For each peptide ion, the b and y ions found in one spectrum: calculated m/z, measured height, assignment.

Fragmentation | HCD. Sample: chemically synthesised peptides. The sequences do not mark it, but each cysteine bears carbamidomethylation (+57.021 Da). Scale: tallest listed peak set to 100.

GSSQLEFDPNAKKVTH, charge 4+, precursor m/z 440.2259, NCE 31
129.066 = 1 = y2++
145.061 = 6 = b2+
156.077 = 32 = y1+
257.124 = 7 = y2+
298.843 = 6 = y8+++
342.214 = 2 = y6++
356.193 = 2 = y3+
360.151 = 6 = b4+
386.208 = 2 = y10+++
399.235 = 6 = y7++
447.761 = 100 = y8++
473.235 = 6 = b5+
484.288 = 4 = y4+
505.275 = 16 = y9++
578.809 = 23 = y10++
602.278 = 2 = b6+
612.383 = 3 = y5+
643.330 = 7 = y11++
683.420 = 4 = y6+
699.872 = 4 = y12++
797.463 = 3 = y7+
894.516 = 5 = y8+

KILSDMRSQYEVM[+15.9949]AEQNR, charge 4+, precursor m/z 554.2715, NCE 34
175.119 = 52 = y1+
242.186 = 9 = b2+
289.162 = 8 = y2+
355.270 = 5 = b3+
382.671 = 5 = y6++
417.220 = 42 = y3+
451.227 = 3 = b11+++
530.284 = 28 = b9++
546.263 = 42 = y4+
557.329 = 8 = b5+
611.816 = 33 = b10++
617.300 = 100 = y5+
676.337 = 78 = b11++
725.872 = 30 = b12++
764.336 = 20 = y6+
799.389 = 12 = b13++
863.404 = 5 = y7+

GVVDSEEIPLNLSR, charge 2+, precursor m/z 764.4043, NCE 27
157.097 = 11 = b2+
175.119 = 2 = y1+
256.166 = 6 = b3+
262.151 = 5 = y2+
371.193 = 4 = b4+
375.235 = 3 = y3+
458.225 = 3 = b5+
489.278 = 4 = y4+
587.267 = 3 = b6+
699.415 = 100 = y6+
716.310 = 10 = b7+
812.499 = 17 = y7+
829.394 = 8 = b8+
941.541 = 18 = y8+
1070.584 = 10 = y9+
1157.616 = 13 = y10+
1272.643 = 20 = y11+
1371.711 = 3 = y12+

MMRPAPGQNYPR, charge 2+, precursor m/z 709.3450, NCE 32
175.119 = 10 = y1+
263.088 = 6 = b2+
272.172 = 10 = y2+
416.209 = 17 = y7++
419.189 = 54 = b3+
492.231 = 8 = b9++
500.254 = 7 = y9++
587.279 = 11 = b5+
831.411 = 25 = y7+
902.448 = 5 = y8+
983.455 = 14 = b9+
999.501 = 100 = y9+
1146.518 = 13 = b10+

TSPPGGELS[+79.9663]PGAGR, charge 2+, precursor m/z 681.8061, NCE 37
175.119 = 13 = y1+
189.087 = 4 = b2+
232.140 = 9 = y2+
303.178 = 4 = y3+
360.199 = 4 = y4+
457.252 = 100 = y5+
587.766 = 46 = y12++
624.250 = 5 = y6+
737.334 = 4 = y7+
923.398 = 4 = y9+
1077.472 = 14 = y11+